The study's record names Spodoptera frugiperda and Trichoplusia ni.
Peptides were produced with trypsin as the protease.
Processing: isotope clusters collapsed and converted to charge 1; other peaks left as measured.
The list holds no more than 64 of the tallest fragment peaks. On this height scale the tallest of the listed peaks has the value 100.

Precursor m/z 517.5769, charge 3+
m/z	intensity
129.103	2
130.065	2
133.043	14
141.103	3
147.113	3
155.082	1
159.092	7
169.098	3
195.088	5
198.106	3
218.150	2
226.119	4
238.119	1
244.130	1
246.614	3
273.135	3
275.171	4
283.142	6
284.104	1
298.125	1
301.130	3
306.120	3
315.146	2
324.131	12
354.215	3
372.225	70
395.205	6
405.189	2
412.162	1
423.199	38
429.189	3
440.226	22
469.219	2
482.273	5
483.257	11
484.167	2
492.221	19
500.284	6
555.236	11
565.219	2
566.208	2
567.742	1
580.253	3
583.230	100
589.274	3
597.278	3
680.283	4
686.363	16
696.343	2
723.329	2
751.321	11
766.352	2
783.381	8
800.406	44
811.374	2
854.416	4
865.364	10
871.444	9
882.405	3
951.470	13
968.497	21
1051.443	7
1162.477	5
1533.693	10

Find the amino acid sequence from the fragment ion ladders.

Converting the precursor at m/z 517.5769 (3+) to neutral mass gives 1549.709 Da.

Stepping through the y ions from the C-terminus, beginning from water plus a proton (19.018):
y1 147.113: +128.095 = K
y2 218.150: +71.037 = A
y3 275.171: +57.021 = G
y4 372.225: +97.054 = P
y5 500.284: +128.059 = Q
y6 686.363: +186.079 = W
y7 800.406: +114.043 = N
y8 871.444: +71.038 = A
y9 968.497: +97.053 = P
MH+ exceeds the last y ion by 582.22, corresponding to a gap that this step does not resolve

b series from the N-terminal end, starting value H+ (1.007):
b2 195.088: +194.081 = perhaps G + H (order unknown)
b3 324.131: +129.043 = E
b4 423.199: +99.068 = V
b5 583.230: +160.031 = C(+57.02)
b6 680.283: +97.053 = P
b7 751.321: +71.038 = A
b8 865.364: +114.043 = N
b9 1051.443: +186.079 = W

Together the steps give <gap 194.081>EVC(+57.02)PANWQPGAK, with each open stretch written as its mass.

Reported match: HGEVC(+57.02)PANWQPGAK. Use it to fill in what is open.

HG weighs 194.080, for the gap of 194.081.
Peptide mass: 1549.710 Da (calculated).

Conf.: 0.99
Annotated peaks: b5 at 583.230; y4 at 372.225; y7 at 800.406; b4 at 423.199; y9 at 968.497; y6 at 686.363; imm. C(cam) at 133.043; y9-NH3 at 951.470; b3 at 324.131; a5 at 555.236; y5-NH3 at 483.257; b7 at 751.321; b8 at 865.364; y8 at 871.444; y7-NH3 at 783.381; imm. W at 159.092; b9 at 1051.443; y5 at 500.284; internal-PAN at 283.142; a4 at 395.205; b2 at 195.088; b10-NH3 at 1162.477; b6 at 680.283; y8-NH3 at 854.416; internal-QP at 226.119; y3 at 275.171; internal-NW at 301.130; internal-PA-CO at 141.103; internal-NWQ at 429.189; internal-NW-CO at 273.135; internal-PANWQ at 597.278; y4-H2O at 354.215; b3-H2O at 306.120; y1 at 147.113; internal-PA at 169.098; a7 at 723.329; internal-PANW at 469.219; y2 at 218.150; y1-H2O at 129.103; internal-WQ at 315.146; b4-H2O at 405.189; b5-H2O at 565.219; internal-PG at 155.082